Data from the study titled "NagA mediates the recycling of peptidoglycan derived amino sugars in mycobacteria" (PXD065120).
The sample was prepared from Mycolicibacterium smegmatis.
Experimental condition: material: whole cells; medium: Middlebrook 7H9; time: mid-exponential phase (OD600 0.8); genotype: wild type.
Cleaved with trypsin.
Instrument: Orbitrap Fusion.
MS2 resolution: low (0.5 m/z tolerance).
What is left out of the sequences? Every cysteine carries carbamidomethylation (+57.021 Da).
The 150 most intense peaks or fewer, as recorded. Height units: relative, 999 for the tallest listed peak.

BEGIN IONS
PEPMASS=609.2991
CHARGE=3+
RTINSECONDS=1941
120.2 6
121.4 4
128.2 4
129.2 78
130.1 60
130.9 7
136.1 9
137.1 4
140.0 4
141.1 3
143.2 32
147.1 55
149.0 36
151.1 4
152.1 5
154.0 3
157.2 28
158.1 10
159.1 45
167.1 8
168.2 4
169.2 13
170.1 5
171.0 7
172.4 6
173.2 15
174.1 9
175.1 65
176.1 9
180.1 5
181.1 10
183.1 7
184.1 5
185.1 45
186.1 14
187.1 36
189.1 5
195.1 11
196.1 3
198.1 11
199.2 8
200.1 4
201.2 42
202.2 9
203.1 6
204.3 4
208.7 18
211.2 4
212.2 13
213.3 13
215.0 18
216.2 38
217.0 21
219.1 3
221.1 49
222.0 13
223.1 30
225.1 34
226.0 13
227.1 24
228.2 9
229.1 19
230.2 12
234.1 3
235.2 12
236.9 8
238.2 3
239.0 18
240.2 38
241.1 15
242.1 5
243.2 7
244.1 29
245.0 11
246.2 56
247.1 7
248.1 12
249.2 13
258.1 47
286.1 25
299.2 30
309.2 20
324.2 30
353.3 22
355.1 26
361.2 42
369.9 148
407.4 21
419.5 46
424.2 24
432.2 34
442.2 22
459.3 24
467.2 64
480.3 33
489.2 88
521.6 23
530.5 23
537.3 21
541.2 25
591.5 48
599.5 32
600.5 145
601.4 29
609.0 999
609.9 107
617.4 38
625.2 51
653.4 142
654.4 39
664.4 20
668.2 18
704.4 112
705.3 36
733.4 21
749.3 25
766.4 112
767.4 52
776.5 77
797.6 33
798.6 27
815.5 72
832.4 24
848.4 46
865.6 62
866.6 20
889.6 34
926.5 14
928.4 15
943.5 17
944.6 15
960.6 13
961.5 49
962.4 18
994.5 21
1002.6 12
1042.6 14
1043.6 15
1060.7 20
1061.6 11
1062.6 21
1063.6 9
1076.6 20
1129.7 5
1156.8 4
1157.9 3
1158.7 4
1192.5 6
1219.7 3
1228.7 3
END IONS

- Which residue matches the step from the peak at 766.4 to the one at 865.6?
  Here the gap is 99.2, a match for valine (V) with its residue mass of 99.1.

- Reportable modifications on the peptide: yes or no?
  No, none to report.

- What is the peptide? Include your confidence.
  SNQHWIVEQSQGGEVK
How sure: almost certain, 99%
Next best: none

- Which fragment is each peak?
  147.1 = y1; 246.2 = y2; 432.2 = y4; 489.2 = y5; 617.4 = y6; 309.2 = y6(2+); 704.4 = y7; 832.4 = y8; 961.5 = y9; 1060.7 = y10; 467.2 = b4; 653.4 = b5; 766.4 = b6; 865.6 = b7; 994.5 = b8; 129.2 = y1-H2O; 1043.6 = y10-NH3; 185.1 = b2-NH3; 1192.5 = b10-NH3; 159.1 = imm(W); 654.4 = b5 13C; 705.3 = y7 13C; 767.4 = b6 13C; 866.6 = b7 13C; 962.4 = y9 13C; 1061.6 = y10 13C